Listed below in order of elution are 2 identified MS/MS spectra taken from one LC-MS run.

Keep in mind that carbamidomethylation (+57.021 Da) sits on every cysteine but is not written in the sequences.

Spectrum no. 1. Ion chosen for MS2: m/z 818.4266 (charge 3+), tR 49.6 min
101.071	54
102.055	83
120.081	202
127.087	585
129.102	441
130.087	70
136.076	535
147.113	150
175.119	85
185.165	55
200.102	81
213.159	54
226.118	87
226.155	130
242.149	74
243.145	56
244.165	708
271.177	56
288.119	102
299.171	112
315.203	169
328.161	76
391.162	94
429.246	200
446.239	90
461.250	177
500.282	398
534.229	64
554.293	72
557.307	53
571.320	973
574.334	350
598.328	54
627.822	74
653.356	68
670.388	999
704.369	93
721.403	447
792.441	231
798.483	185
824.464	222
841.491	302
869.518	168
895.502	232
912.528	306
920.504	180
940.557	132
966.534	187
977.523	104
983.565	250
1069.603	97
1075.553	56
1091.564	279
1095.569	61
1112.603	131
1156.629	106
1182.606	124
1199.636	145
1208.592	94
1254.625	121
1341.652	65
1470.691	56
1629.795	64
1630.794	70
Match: KFNALFAQGNYSEAAK[+43.0058]VAANAPK
Estimated confidence: 99%
Chemical formula: C110H169N31O33 | Calculated monoisotopic mass: 2452.2499 Da | Protein's organism: Homo sapiens
Assigned peaks: Imm-Q at 101.071; Imm-E at 102.055; Imm-F at 120.081; y1-H2O at 129.102; y1-NH3 at 130.087; Imm-Y at 136.076; y1 at 147.113; internal-AQ at 200.102; y2-H2O at 226.155; internal-VAA at 242.149; internal-AK[+43.0058] at 243.145; y2 at 244.165; internal-K[+43.0058]V at 271.177; internal-SEA at 288.119; internal-NAL at 299.171; y3 at 315.203; internal-AANA at 328.161; y4 at 429.246; internal-FNAL at 446.239; b4 at 461.250; y5 at 500.282; y6-NH3 at 554.293; b5-NH3 at 557.307; y6 at 571.320; b5 at 574.334; b11(2+) at 627.822; y7-NH3 at 653.356; y7 at 670.388; b6-NH3 at 704.369; b6 at 721.403; b7 at 792.441; y8-NH3 at 824.464; y8 at 841.491; y9-NH3 at 895.502; y9 at 912.528; b8 at 920.504; y10-NH3 at 966.534; b9 at 977.523; y10 at 983.565; b10 at 1091.564; y11 at 1112.603; y12-NH3 at 1182.606; y12 at 1199.636; b11 at 1254.625; b12 at 1341.652; b13 at 1470.691

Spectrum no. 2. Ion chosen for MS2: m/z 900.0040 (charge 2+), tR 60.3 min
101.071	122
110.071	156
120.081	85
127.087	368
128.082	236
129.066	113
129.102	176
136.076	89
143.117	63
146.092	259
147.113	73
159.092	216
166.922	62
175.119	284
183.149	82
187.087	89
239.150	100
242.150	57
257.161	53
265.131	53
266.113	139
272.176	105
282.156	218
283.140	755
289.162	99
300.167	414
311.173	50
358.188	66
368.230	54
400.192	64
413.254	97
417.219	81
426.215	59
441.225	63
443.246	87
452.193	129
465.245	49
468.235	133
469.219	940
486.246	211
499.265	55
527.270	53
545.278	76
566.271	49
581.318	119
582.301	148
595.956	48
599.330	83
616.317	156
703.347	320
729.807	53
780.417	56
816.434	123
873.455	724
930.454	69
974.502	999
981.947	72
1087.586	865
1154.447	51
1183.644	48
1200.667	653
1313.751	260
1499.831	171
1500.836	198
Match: [+43.0058]-QKWLLLTGISAQQNR
Estimated confidence: 95%
Chemical formula: C79H131N25O23 | Calculated monoisotopic mass: 1797.9850 Da | Protein's organism: Homo sapiens
Assigned peaks: Imm-Q at 101.071; Imm-W at 159.092; y1 at 175.119; b2-H2O at 282.156; b2-NH3 at 283.140; y2 at 289.162; b2 at 300.167; y3-NH3 at 400.192; internal-WLL at 413.254; y3 at 417.219; b3-H2O at 468.235; b3-NH3 at 469.219; b3 at 486.246; y4-H2O at 527.270; y4 at 545.278; b4-H2O at 581.318; b4-NH3 at 582.301; b4 at 599.330; y5 at 616.317; y6 at 703.347; y7 at 816.434; y8 at 873.455; y9 at 974.502; y10 at 1087.586; y11-NH3 at 1183.644; y11 at 1200.667; y12 at 1313.751; y13 at 1499.831; y13+i at 1500.836

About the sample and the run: Biological source: Homo sapiens. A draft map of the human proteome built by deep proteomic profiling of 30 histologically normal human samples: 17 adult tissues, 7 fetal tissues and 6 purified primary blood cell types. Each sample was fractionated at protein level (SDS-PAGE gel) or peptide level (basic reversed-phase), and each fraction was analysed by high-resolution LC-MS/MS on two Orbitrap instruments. Recorded for this sample: clinical group: histologically normal; time: adult; material: CD4+ T cells; extract: SDS-PAGE gel protein fractionation; method: gel fractionation, LTQ Orbitrap Velos; fraction: 38. Protease: trypsin. Tandem mass spectra were obtained by HCD.